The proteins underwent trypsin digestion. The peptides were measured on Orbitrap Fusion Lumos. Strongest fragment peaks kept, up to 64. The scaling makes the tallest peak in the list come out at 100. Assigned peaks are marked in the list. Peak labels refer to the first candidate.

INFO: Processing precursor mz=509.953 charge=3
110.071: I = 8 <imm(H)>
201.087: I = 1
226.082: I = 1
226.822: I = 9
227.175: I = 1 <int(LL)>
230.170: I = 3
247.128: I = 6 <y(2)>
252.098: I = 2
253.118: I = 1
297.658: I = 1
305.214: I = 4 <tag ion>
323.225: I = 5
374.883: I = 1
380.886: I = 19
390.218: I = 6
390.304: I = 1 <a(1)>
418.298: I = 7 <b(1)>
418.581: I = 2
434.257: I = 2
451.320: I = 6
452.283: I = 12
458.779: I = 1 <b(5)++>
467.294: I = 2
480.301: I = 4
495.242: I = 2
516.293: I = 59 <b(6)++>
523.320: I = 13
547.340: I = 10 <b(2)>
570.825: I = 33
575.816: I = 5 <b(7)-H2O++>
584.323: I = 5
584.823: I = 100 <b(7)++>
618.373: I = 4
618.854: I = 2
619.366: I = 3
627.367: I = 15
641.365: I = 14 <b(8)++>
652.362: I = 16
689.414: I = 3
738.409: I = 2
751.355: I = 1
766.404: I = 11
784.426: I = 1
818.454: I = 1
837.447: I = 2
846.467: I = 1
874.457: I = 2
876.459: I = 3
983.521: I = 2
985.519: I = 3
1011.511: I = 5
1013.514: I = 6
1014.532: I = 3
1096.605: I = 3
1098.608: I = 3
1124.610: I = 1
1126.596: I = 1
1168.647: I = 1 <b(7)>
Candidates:
  [+304.2071]-LEVNRDHLLD 0.98
Modified residues: a TMTpro tag on the N-terminus; Formula: C60[13C]7H111N17[15N]2O21; Explained intensity: 49%; Backbone bonds with an ion: 6 of 9; Neutral mass: 1526.837 Da; Order not shown by the fragments: V3-R5, L9-D10